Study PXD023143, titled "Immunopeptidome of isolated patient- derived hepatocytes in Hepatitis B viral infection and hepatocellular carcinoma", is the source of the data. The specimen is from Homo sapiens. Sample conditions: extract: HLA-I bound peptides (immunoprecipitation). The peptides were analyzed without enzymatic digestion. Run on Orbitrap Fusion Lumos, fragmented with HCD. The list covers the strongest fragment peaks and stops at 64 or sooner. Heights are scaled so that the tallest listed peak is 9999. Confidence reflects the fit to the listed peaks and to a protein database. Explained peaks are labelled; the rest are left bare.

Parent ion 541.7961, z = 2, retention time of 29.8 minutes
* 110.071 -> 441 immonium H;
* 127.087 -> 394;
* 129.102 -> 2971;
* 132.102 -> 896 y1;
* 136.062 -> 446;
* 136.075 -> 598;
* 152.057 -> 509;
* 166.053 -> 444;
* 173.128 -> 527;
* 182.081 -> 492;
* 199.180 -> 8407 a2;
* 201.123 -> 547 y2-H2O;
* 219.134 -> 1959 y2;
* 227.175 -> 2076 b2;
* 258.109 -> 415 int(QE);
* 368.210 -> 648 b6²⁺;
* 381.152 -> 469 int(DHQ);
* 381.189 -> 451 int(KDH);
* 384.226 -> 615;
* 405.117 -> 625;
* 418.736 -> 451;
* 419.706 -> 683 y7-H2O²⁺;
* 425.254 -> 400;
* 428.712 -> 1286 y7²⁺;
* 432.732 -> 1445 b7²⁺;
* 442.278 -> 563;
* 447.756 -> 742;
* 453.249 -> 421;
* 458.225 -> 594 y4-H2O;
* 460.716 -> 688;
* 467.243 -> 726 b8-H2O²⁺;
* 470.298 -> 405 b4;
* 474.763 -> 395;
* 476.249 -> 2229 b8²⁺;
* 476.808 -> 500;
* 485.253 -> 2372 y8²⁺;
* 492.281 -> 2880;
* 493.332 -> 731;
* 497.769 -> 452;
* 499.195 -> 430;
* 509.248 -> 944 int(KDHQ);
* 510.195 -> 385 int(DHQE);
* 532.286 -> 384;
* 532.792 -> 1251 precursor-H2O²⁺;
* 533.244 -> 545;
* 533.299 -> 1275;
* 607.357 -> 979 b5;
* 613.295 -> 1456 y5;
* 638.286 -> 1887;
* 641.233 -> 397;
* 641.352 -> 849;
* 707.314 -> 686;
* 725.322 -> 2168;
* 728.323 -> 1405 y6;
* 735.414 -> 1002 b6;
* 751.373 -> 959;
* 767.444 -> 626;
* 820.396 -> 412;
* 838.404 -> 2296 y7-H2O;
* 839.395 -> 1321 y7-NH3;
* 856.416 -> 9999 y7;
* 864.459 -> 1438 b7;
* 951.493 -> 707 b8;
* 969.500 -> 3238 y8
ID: IIKDHQESL, 0.99
Chemical formula: C47H79N13O16; Calculated mass: 1081.5768 Da; From protein: Cytochrome P450 2U1 (CYP2U1, Q7Z449); Location: 301-309; Protein's organism: Homo sapiens